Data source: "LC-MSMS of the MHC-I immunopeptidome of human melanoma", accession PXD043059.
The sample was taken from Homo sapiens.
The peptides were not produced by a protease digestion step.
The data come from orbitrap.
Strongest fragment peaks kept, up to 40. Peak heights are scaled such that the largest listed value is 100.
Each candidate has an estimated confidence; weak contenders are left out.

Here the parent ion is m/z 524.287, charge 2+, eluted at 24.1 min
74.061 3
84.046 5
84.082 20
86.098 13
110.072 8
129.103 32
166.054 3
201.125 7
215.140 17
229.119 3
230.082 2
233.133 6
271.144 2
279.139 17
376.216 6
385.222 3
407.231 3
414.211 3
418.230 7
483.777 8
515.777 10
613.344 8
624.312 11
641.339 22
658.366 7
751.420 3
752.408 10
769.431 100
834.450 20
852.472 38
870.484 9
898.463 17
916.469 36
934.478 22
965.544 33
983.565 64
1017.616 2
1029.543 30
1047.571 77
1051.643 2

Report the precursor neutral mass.
The m/z less the proton mass (1.00728), all multiplied by 2, is 1046.559 Da.

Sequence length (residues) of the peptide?
Residues: 9.

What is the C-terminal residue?
Residue: leucine or isoleucine (L/I).

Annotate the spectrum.
- b7, 769.431
- precursor, 1047.571
- b8-CH4SO, 852.472
- b8, 916.469
- b6, 641.339
- K-NH3 immonium, 84.082
- y2, 279.139
- b8-H2O, 898.463
- y2-CH4SO, 215.140
- L/I immonium, 86.098
- b6-NH3, 624.312
- b7-NH3, 752.408
- precursor-NH3 2+, 515.777
- a6, 613.344
- b7-H2O 2+, 376.216
- E-H2O immonium, 84.046
- y3, 407.231
- b3, 414.211
- b7-H2O, 751.420
- b7 2+, 385.222

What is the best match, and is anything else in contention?
QERAGVKM(+15.99)I
Match confidence: firm
Competing matches: n/a